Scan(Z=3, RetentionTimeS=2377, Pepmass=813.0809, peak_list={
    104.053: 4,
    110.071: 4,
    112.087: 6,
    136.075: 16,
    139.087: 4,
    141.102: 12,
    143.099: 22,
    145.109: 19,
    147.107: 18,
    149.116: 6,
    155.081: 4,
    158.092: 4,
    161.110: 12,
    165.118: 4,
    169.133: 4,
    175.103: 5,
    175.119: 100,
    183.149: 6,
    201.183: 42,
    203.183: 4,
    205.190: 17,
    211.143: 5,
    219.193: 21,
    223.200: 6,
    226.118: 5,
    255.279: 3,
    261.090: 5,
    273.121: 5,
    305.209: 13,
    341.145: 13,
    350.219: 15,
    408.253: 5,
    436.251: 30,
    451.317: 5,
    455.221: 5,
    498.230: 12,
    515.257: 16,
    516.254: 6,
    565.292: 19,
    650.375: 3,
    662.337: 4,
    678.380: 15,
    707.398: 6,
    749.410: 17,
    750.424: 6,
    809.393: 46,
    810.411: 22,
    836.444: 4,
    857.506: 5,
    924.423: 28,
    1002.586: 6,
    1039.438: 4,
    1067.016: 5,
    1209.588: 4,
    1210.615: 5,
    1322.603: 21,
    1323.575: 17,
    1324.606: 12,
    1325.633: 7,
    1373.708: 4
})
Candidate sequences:
1. (+304.21)-MELAPLRPWDDFFPGADR | 0.99
PTMs: an iTRAQ 8-plex tag on the N-terminus | Molecular formula: C105[13C]7H165N28[15N]O30S | Theoretical neutral mass: 2436.2203 Da | Mass error: +0.2 ppm | Backbone bonds with an ion: 11 of 17 | Species: Acanthochromis polyacanthus | Residues whose order the peaks leave open: P5-R7, P8-W9, P14-D17
Fragment ions: 104.053 [immonium M], 112.087 [immonium R-NH3], 155.081 [PG internal], 158.092 [y_1-NH3], 175.119 [y_1], 183.149 [PL-CO internal], 211.143 [PL internal], 226.118 [PGA internal], 273.121 [y_2-NH3], 341.145 [PGAD internal], 408.253 [a_1], 436.251 [b_1], 498.230 [y_5-NH3], 515.257 [y_5], 565.292 [b_2], 650.375 [a_3], 662.337 [y_6], 678.380 [b_3], 749.410 [b_4], 809.393 [y_7], 924.423 [y_8], 1039.438 [y_9], 1322.603 [y_11]

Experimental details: Source species: Acanthochromis polyacanthus. Recorded for this sample: material: whole brain; time: juvenile, 5 weeks old; extract: protein, tryptic peptides, SCX fractionated; mixed channels: control and elevated CO2 (short-term, long-term, inter-generational) for sensitive and tolerant parental phenotypes. Proteins were cut into peptides with trypsin. MS used: Q Exactive HF.